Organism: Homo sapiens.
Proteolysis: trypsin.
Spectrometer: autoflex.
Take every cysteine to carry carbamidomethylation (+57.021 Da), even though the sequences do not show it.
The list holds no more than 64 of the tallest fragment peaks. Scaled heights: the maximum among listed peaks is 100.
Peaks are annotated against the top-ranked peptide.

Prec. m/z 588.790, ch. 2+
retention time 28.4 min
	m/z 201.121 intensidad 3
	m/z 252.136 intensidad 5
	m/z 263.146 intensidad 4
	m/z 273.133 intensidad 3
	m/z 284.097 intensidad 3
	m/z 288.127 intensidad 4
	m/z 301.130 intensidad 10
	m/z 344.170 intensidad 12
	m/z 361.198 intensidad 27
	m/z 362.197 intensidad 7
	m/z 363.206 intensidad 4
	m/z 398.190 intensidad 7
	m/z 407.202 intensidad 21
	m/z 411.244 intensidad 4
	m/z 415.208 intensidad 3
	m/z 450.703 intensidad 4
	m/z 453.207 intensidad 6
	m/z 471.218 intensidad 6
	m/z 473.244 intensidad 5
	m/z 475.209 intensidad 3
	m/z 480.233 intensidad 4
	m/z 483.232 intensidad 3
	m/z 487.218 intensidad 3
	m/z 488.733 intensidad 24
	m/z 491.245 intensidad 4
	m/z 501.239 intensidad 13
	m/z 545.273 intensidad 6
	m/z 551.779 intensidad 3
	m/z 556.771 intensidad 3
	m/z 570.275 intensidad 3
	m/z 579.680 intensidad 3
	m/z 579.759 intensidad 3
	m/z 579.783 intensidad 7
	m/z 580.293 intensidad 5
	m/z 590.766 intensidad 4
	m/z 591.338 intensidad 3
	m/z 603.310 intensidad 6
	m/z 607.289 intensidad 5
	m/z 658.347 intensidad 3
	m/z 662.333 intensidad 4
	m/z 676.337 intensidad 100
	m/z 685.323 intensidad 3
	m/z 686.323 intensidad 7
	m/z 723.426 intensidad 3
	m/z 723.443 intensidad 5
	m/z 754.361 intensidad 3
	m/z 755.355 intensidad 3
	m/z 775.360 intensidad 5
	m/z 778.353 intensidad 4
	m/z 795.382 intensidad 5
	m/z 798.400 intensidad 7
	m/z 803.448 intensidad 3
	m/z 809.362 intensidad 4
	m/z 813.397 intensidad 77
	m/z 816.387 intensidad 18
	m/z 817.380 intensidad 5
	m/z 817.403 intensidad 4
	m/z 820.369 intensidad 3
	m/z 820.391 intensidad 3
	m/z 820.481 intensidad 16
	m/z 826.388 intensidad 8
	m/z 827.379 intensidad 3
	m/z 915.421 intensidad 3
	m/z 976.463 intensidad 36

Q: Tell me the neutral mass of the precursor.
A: Evaluating 2 × (m/z − 1.00728) gives 1175.565 Da.

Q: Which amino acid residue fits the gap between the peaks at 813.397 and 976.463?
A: The match is tyrosine (Y): gap 163.066, residue mass 163.063.

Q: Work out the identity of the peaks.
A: y2 361.198 | y5 676.337 | y6 813.397 | y6 2+ 407.202 | y7 976.463 | y7 2+ 488.733 | y8 2+ 545.273 | b2 201.121 | b4 501.239 | b6 2+ 344.170 | b7 816.387 | y6-H2O 795.382 | y6-H2O 2+ 398.190 | b4-H2O 483.232 | b5-H2O 570.275 | prec-H2O 2+ 579.783 | internal-YH-CO 273.133 | internal-YH 301.130 | internal-HSVE 453.207

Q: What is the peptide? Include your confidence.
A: SLYHSVEWR, probability 0.99

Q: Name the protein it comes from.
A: Procollagen galactosyltransferase 1 (COLGALT1, Q8NBJ5), residues 110 to 118.

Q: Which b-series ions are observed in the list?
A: b2, b4, b6 and b7.

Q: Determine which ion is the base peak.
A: The ion observed at m/z 676.337 is y5. It represents the last 5 residues (SVEWR), charge 1+.

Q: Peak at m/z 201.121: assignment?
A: That peak, m/z 201.121, is b2: the first 2 residues (SL), charge 1+.